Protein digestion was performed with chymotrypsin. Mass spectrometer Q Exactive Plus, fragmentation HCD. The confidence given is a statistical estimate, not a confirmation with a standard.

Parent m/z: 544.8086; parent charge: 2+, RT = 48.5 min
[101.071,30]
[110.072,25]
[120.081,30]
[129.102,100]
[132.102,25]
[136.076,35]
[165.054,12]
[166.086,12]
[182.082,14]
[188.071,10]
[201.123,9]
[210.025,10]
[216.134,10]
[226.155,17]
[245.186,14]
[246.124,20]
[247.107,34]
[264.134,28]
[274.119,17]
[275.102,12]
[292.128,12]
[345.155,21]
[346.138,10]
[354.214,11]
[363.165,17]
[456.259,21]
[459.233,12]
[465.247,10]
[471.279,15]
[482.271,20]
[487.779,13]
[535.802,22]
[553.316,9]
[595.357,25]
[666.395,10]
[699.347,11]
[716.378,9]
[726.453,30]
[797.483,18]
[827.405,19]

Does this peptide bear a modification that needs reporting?
No, none.

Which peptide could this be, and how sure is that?
QYAPKQQLL [very strong, 99%]

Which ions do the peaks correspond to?
  136.076 imm. Y
  101.071 a(1)+
  726.453 y(6)+
  264.134 a(2)+
  595.357 internal-PKQQL
  132.102 y(1)+
  535.802 parent-H2O++
  345.155 b(3)-H2O+
  482.271 internal-PKQQ
  827.405 b(7)-NH3+
  797.483 y(7)+
  274.119 b(2)-H2O+
  363.165 b(3)+
  226.155 internal-PK
  245.186 y(2)+
  292.128 b(2)+
  275.102 b(2)-NH3+
  699.347 b(6)-NH3+
  354.214 internal-PKQ
  346.138 b(3)-NH3+
  716.378 b(6)+

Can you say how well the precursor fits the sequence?
Expected m/z 544.8086; deviation 0.0 ppm.

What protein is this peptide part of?
DmX-like protein 2 (DMXL2, Q8TDJ6), residues 2907 to 2915.

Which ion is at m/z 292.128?
The ion observed at m/z 292.128 is b(2)+. It represents the first 2 residues (QY), charge 1+.